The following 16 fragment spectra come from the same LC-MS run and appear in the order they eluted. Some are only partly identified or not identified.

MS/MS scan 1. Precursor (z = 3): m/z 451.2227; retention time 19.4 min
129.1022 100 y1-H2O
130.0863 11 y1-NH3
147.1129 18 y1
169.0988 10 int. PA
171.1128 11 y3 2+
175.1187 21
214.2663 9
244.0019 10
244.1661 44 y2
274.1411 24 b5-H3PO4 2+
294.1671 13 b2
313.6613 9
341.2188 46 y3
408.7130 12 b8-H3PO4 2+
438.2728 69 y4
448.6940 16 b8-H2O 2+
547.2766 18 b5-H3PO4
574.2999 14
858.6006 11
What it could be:
* HRPSS(ph)PATPPPK | likely
* HRPS(ph)SPATPPPK | unlikely
The doubt is over which residue is modified.
Protein: Serine/arginine repetitive matrix protein 1 (Srrm1, Q52KI8); Taxon: Mus musculus; Observed mass: 1350.646 Da

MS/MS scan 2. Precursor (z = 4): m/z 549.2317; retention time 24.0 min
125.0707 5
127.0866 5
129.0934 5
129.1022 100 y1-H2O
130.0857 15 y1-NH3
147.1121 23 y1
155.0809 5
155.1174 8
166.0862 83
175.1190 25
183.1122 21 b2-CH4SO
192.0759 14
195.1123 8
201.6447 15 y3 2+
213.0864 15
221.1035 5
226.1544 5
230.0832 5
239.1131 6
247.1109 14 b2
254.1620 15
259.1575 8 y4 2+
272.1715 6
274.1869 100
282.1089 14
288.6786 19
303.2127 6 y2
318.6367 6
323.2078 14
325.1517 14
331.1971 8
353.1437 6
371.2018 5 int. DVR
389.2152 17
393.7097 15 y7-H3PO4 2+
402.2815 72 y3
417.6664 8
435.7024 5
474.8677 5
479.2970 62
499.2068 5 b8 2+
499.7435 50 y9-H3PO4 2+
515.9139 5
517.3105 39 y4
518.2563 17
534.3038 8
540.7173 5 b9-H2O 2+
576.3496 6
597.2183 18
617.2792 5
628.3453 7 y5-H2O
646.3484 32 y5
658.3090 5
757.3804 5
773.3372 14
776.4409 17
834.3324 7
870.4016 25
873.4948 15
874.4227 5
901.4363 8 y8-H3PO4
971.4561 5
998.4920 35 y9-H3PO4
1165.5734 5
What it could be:
* VM(ox)HTQC(cam)HSTPDS(ph)AEDVRK | confident
Monoisotopic mass: 2192.8980 Da; Protein: Alpha-2-HS-glycoprotein (Ahsg, P29699); Taxon: Mus musculus; Observed mass: 2192.898 Da

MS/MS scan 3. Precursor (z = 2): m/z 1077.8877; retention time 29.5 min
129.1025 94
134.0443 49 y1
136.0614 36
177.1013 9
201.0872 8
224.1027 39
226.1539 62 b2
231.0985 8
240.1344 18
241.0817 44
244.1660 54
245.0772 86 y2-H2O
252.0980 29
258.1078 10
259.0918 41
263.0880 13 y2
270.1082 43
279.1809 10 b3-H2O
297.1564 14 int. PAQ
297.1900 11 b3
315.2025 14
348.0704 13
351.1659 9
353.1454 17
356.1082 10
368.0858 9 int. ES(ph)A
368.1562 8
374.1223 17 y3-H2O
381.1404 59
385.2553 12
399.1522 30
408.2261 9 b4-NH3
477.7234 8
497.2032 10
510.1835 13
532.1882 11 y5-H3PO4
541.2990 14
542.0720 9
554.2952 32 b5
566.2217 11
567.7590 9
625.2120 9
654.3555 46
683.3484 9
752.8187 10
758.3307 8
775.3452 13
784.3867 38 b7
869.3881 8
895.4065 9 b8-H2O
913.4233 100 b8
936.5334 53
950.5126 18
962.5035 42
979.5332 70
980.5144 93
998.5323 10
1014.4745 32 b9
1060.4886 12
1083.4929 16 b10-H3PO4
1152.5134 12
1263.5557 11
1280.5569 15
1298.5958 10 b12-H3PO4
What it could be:
* KPAQETEETS(ph)SQES(ph)AEED | possible
* KPAQETEETSS(ph)QES(ph)AEED | unlikely
* KPAQETEETS(ph)S(ph)QESAEED | unlikely
The doubt is over which residue is modified.
Protein: High mobility group protein HMGI-C (Hmga2, P52927); Taxon: Mus musculus; Observed mass: 2153.761 Da

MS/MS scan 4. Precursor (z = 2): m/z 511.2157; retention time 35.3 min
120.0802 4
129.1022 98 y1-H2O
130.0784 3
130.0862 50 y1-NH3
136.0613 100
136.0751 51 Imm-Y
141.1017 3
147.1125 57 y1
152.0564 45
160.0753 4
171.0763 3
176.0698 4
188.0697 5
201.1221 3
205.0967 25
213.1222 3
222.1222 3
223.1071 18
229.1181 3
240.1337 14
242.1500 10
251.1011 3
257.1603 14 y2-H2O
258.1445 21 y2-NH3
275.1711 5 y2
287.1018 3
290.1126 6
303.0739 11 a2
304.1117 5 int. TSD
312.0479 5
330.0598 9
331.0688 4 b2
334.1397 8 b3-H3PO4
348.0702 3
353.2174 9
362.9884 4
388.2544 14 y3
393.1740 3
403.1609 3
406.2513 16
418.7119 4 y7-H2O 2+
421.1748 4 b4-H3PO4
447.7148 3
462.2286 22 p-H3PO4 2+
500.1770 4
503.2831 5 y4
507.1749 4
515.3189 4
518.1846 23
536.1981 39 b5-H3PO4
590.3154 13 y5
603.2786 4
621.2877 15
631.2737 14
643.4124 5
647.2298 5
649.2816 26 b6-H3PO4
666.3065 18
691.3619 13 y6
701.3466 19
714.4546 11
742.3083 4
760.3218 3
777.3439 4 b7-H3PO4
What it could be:
* S(ph)YTSDLQK | confident
Monoisotopic mass: 1020.4165 Da; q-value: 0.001; Protein: LIM domain only 7 (Lmo7, A0AAQ4VMW3); Taxon: Mus musculus; Observed mass: 1020.417 Da

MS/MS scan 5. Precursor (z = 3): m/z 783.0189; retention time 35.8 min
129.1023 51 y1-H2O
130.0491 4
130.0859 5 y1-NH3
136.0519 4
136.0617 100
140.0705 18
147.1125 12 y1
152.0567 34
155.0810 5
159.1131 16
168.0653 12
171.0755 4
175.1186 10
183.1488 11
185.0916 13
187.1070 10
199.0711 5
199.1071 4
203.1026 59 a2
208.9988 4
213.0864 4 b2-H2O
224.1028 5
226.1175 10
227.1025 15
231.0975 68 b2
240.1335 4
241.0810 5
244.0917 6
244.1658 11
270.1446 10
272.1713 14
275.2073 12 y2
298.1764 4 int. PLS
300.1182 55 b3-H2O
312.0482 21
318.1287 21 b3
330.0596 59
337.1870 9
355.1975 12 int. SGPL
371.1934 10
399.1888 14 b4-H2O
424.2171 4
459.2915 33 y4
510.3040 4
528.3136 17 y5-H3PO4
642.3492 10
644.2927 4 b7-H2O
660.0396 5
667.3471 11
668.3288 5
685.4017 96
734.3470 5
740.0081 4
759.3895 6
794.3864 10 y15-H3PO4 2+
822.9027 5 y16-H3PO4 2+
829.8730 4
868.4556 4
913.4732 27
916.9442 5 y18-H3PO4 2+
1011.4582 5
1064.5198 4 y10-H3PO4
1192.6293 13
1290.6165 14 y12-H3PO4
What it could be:
* TESVTSGPLSPEGS(ph)PSKS(ph)PSKK | likely
* TESVTSGPLSPEGSPS(ph)KS(ph)PSKK | unlikely
The doubt is over which residue is modified.
Protein: Beta-adducin (Add2, Q9QYB8); Taxon: Mus musculus; Observed mass: 2346.035 Da

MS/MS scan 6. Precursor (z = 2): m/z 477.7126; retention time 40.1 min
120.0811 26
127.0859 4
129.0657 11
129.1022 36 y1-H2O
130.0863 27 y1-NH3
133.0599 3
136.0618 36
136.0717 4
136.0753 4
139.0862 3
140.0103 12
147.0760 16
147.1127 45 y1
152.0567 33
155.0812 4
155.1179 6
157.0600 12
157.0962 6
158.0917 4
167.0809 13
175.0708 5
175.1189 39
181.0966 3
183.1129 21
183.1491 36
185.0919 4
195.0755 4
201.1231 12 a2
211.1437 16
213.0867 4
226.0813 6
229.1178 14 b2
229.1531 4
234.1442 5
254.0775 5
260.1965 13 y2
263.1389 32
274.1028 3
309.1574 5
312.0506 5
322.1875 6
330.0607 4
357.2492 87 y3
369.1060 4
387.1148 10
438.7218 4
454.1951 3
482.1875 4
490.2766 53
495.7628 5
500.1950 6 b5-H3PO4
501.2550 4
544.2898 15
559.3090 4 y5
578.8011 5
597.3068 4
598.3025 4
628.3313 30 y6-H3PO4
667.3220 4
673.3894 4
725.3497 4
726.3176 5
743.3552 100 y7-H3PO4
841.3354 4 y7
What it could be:
* LDS(ph)SDPLK | probable
Monoisotopic mass: 953.4107 Da; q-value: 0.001; Protein: Epidermal growth factor receptor substrate 15 (Eps15, P42567); Taxon: Mus musculus; Observed mass: 953.411 Da

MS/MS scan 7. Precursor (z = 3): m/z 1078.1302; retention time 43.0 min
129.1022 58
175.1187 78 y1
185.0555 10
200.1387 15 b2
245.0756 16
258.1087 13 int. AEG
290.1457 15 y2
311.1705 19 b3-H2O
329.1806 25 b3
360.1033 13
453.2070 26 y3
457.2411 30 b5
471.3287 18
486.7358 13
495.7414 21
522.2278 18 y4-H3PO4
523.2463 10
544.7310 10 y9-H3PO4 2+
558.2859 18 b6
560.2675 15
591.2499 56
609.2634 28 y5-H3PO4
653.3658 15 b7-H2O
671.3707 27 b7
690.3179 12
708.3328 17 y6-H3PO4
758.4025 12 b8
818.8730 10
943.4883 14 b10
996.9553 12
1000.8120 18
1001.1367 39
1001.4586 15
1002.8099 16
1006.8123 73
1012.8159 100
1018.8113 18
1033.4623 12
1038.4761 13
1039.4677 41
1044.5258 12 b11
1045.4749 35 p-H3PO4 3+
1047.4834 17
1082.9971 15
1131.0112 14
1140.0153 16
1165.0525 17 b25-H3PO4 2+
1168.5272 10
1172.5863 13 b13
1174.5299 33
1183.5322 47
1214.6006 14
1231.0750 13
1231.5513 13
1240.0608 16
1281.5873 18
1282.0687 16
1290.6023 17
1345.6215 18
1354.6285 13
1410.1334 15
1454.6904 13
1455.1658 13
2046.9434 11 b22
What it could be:
* KAEGATLSNATGAVESTSQAGDRGS(ph)VSS(ph)YDR | likely
* KAEGATLSNATGAVESTS(ph)QAGDRGSVSS(ph)YDR | unlikely
* KAEGATLSNATGAVES(ph)TSQAGDRGSVSS(ph)YDR | unlikely
The doubt is over which residue is modified.
Protein: Protein kinase C and casein kinase substrate in neurons protein 1 (Pacsin1, Q61644); Taxon: Mus musculus; Observed mass: 3231.369 Da

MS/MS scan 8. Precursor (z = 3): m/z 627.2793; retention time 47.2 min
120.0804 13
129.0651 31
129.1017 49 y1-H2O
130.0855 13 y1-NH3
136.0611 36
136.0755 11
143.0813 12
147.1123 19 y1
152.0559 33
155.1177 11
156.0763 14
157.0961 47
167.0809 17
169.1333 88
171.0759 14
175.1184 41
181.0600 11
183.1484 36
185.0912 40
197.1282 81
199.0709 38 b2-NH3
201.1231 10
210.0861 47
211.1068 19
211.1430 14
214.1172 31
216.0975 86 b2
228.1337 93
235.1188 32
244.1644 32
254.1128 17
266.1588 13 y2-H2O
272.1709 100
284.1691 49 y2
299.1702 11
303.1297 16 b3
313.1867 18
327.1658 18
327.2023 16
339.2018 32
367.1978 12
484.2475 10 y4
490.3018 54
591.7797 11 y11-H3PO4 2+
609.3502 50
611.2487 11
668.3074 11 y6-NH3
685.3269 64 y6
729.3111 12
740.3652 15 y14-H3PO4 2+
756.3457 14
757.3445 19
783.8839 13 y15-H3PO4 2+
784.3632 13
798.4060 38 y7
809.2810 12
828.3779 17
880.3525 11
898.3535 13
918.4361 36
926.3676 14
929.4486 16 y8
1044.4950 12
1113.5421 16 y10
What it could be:
* TNSPSIS(ph)PSMLSNAEHK | probable
Monoisotopic mass: 1878.8183 Da; Protein: Ataxin-2 (Atxn2, O70305); Taxon: Mus musculus; Observed mass: 1878.816 Da

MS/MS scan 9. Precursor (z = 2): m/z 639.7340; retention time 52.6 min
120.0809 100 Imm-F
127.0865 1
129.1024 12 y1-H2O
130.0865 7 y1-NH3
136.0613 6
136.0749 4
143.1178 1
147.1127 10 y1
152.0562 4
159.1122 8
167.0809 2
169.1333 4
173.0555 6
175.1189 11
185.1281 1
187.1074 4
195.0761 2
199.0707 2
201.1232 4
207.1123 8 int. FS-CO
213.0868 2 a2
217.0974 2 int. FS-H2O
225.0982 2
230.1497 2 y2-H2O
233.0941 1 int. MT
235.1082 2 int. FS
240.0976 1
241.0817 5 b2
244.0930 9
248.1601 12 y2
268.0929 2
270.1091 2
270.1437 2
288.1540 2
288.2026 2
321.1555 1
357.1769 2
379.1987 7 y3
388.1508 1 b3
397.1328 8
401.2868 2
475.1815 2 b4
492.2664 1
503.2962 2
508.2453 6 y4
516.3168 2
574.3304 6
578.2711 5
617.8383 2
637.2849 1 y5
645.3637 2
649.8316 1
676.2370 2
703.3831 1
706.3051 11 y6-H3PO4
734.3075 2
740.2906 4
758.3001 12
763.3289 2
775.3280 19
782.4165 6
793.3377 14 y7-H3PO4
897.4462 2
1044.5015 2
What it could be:
* (pyro)-QEFSS(ph)EEMTK | probable
Monoisotopic mass: 1277.4523 Da; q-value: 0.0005; Observed mass: 1277.453 Da

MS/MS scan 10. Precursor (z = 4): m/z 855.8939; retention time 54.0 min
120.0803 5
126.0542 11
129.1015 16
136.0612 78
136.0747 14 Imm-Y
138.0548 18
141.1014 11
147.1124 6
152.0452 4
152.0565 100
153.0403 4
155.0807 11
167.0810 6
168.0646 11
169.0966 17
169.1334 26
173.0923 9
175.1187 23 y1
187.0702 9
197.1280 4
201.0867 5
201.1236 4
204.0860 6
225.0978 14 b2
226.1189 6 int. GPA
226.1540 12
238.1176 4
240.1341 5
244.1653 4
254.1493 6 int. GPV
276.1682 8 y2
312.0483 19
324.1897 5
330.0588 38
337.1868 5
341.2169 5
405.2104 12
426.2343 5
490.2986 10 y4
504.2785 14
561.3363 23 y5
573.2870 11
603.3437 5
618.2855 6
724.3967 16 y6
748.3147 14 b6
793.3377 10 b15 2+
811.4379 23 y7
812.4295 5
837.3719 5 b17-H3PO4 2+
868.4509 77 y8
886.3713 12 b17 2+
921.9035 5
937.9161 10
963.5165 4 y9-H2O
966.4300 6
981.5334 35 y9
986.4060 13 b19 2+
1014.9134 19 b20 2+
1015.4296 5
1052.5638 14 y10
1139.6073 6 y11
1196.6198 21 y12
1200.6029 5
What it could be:
* SHS(ph)LSRPGPAEGEAEGEAEGPVGSALGSYATLTR | possible
* SHSLS(ph)RPGPAEGEAEGEAEGPVGSALGSYATLTR | unlikely
* S(ph)HSLSRPGPAEGEAEGEAEGPVGSALGSYATLTR | unlikely
The doubt is over which residue is modified.
Protein: Caskin-2 (Caskin2, Q8VHK1); Taxon: Mus musculus; Observed mass: 3419.546 Da

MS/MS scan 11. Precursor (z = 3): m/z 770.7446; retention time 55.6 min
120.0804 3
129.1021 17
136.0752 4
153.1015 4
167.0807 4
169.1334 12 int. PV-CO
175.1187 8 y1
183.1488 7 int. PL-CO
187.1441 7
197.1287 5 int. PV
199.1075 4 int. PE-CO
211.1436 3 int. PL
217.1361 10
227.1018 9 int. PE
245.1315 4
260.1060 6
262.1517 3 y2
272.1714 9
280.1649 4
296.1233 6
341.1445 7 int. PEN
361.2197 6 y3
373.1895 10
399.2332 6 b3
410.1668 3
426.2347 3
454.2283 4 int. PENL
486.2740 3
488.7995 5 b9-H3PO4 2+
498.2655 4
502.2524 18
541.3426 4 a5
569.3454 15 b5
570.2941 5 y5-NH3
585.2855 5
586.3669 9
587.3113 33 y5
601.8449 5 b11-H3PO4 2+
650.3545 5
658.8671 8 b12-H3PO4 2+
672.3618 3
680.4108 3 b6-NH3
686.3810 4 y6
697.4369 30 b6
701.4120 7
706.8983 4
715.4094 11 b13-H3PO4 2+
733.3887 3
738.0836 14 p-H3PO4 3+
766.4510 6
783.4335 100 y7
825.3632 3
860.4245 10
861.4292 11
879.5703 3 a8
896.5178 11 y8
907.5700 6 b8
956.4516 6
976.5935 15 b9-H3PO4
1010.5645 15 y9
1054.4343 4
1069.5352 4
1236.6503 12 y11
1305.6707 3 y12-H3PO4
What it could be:
* RLEGLKPLS(ph)PENLPVPEVSR | confident
Monoisotopic mass: 2309.2144 Da; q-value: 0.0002; Protein: Coiled-coil domain-containing protein 86 (Ccdc86, Q9JJ89); Taxon: Mus musculus; Observed mass: 2309.212 Da

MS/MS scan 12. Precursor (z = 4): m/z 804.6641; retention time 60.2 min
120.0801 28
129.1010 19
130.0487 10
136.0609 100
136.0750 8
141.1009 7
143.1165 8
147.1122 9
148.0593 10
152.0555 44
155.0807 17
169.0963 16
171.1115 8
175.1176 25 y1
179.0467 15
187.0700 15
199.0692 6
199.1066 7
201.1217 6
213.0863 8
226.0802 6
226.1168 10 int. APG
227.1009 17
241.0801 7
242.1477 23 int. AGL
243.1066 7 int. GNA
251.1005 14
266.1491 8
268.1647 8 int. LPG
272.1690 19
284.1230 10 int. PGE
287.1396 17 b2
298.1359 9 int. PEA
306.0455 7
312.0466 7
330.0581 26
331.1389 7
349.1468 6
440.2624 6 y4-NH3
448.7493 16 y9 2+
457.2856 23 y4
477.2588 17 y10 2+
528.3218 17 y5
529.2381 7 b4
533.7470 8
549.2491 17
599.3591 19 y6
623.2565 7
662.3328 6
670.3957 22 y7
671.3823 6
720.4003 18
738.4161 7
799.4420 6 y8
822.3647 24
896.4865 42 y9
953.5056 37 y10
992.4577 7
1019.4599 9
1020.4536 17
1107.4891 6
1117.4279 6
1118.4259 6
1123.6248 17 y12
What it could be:
* (ac)-MLQNVT(ph)PHKLPGEGNAGLLGLGPEAAAPGKR | probable
Monoisotopic mass: 3214.6322 Da; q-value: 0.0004; Protein: Bromodomain-containing protein 2 (Brd2, Q7JJ13); Taxon: Mus musculus; Observed mass: 3214.627 Da

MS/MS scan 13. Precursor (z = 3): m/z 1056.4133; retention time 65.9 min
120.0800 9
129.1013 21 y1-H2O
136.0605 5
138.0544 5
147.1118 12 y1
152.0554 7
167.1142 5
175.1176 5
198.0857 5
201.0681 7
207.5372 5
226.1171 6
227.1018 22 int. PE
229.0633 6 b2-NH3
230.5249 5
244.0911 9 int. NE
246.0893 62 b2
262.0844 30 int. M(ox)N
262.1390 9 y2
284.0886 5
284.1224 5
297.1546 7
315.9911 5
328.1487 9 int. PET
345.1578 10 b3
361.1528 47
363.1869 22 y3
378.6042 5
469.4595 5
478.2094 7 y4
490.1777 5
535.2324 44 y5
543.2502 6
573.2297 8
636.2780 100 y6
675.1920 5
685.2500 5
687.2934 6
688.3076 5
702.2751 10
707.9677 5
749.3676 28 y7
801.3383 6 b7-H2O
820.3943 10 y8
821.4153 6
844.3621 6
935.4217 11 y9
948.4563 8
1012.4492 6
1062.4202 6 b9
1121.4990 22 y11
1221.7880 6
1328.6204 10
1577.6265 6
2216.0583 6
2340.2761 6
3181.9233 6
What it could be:
* MNVPETM(ox)NEVLDMS(ph)DDEGEDAITGDTDK | possible
* M(ox)NVPETMNEVLDMS(ph)DDEGEDAITGDTDK | unlikely
The doubt is over which residue is modified.
Observed mass: 3166.218 Da

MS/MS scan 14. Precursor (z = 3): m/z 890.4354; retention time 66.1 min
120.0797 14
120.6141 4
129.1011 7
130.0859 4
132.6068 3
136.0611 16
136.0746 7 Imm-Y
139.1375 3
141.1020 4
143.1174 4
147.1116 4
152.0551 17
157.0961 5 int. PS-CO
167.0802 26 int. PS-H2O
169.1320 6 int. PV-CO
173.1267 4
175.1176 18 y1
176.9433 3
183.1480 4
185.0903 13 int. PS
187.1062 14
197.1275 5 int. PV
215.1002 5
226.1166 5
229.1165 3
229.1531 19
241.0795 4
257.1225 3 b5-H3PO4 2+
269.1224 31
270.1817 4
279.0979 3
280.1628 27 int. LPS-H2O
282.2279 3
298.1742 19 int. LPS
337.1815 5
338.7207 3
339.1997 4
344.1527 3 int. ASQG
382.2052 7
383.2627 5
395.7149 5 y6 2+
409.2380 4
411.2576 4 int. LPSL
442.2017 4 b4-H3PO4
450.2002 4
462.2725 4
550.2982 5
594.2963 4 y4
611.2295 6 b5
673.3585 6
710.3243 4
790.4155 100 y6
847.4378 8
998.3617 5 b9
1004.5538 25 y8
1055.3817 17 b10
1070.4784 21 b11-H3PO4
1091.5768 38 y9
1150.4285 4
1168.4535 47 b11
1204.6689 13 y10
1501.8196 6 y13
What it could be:
* RSS(ph)EASQGDGLPSLLSLTPVQQYR | possible
* RS(ph)SEASQGDGLPSLLSLTPVQQYR | unlikely
* RSSEAS(ph)QGDGLPSLLSLTPVQQYR | unlikely
The doubt is over which residue is modified.
Protein: Transcriptional activator GLI3 (Gli3, Q61602); Taxon: Mus musculus; Observed mass: 2668.284 Da

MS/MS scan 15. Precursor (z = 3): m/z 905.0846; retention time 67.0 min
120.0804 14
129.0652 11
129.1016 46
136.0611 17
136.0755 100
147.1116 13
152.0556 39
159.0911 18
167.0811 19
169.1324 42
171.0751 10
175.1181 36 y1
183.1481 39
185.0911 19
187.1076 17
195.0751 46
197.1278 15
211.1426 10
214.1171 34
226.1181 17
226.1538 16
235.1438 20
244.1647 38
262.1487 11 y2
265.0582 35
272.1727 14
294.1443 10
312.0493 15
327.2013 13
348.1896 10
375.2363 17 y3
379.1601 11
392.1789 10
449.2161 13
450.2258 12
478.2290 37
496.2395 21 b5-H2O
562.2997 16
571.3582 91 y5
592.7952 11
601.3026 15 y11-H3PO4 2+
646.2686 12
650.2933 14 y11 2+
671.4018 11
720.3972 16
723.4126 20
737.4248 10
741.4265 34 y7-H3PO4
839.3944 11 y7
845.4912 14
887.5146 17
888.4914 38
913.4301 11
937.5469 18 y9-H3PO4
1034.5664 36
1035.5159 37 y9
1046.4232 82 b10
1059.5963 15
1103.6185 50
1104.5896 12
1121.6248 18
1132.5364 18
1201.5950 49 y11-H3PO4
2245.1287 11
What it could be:
* EPTSVSDSENIAAIPS(ph)PVTS(ph)PVLSR | likely
* EPTSVSDSENIAAIPS(ph)PVT(ph)SPVLSR | unlikely
The doubt is over which residue is modified.
Protein: Phospholipase DDHD1 (Ddhd1, Q80YA3); Taxon: Mus musculus; Observed mass: 2712.232 Da

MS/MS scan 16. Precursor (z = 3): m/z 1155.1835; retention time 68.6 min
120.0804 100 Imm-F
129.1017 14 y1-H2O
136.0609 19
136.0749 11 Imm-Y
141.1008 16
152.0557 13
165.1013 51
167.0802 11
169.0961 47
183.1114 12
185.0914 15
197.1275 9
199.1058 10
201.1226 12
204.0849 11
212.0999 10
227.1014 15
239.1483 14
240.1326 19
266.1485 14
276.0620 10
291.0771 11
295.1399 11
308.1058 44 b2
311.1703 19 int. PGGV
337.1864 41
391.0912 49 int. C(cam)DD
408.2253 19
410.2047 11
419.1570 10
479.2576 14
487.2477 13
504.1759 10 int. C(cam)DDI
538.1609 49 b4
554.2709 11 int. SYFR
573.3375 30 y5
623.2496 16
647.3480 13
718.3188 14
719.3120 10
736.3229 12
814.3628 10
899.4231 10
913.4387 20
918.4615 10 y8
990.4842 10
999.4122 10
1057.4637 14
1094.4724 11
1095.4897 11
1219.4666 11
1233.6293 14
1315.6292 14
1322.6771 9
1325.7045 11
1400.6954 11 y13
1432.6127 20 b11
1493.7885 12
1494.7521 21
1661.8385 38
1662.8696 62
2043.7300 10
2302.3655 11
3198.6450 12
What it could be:
* FC(cam)DDILDSYFRPGPGGVS(ph)PAGQEMVDANLQK | possible
Observed mass: 3462.529 Da

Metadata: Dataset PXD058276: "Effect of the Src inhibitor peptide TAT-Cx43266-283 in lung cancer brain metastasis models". The material is from Mus musculus. Conditions of this sample: extract: phosphopeptides (titanium dioxide enrichment). The protein sample was treated with trypsin for digestion. The measurements were made on Q Exactive.